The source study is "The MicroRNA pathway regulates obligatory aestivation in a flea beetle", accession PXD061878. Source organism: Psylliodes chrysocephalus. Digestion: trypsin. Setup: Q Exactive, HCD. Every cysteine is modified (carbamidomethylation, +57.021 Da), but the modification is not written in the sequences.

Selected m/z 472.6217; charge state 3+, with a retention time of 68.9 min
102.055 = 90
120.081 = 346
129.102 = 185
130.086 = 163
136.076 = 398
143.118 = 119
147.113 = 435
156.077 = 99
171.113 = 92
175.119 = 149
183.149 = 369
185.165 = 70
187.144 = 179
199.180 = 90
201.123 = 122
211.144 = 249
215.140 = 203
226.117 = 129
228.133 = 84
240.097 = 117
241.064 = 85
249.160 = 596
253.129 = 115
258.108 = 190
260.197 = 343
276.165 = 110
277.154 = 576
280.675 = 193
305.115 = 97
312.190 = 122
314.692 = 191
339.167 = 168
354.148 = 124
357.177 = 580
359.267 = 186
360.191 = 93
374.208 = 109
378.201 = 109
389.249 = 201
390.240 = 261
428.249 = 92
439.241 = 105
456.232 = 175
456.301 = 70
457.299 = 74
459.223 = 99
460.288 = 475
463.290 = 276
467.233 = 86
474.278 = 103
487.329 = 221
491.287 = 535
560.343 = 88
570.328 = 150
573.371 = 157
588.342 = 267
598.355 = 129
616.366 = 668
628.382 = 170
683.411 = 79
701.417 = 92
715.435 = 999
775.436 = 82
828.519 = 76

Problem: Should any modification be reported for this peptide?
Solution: No reportable modification.

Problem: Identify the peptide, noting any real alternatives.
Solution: LYLTPIVEQVIK
Confidence: 0.99

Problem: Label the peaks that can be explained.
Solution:
147.113,y1
260.197,y2
359.267,y3
487.329,y4
616.366,y5
715.435,y6
828.519,y7
463.290,y8^2
277.154,b2
390.240,b3
491.287,b4
588.342,b5
701.417,b6
129.102,y1-H2O
130.086,y1-NH3
598.355,y5-H2O
570.328,b5-H2O
683.411,b6-H2O
249.160,a2
560.343,a5
183.149,internal PI-CO
187.144,internal LT-CO
211.144,internal PI
215.140,internal LT
228.133,internal QV
240.097,internal EQ-H2O
258.108,internal EQ
312.190,internal LTP
339.167,internal VEQ-H2O
357.177,internal VEQ
360.191,internal YLT-H2O
378.201,internal YLT
102.055,immonium E
136.076,immonium Y